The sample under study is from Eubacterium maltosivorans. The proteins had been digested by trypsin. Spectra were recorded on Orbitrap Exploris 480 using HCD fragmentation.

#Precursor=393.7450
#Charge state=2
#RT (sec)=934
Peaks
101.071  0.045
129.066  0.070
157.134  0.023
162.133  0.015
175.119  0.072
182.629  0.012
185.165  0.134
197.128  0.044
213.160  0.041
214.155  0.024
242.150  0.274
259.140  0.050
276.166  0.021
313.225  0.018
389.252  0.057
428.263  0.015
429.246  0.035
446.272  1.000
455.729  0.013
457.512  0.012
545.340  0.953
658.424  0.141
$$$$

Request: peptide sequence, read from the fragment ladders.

Neutral precursor mass: 785.475 Da, from m/z 393.7450 at charge 2+.

y series, read from the C-terminus, beginning at water plus a proton (19.018):
y1 175.119: +156.101 = R
y2 276.166: +101.047 = T
y3 389.252: +113.086 = L/I
y4 446.272: +57.020 = G
y5 545.340: +99.068 = V
y6 658.424: +113.084 = L/I
What remains between the final y ion and the whole peptide (MH+)? 128.06 = possibly Q, or A + G (order not shown)

b ions in order from the N-terminus, measured from a proton (1.007):
b ion 129.066: +128.059 = possibly Q, or A + G (order not shown)
b ion 242.150: +113.084 = L/I

These singly charged ions give only part of the sequence: <128.059>LVGLTR. Each L may be isoleucine.

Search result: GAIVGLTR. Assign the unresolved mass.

- GA: calculated 128.059, observed 128.059
Peptide mass: 785.476 Da (calculated).

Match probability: 0.99
Assignments:
| m/z | ion |
|---|---|
| 175.119 | y1 |
| 276.166 | y2 |
| 389.252 | y3 |
| 446.272 | y4 |
| 545.340 | y5 |
| 658.424 | y6 |
| 129.066 | b2 |
| 242.150 | b3 |
| 259.140 | y2-NH3 |
| 428.263 | y4-H2O |
| 429.246 | y4-NH3 |
| 101.071 | a2 |
| 214.155 | a3 |
| 185.165 | internal-IV-CO |
| 213.160 | internal-IV |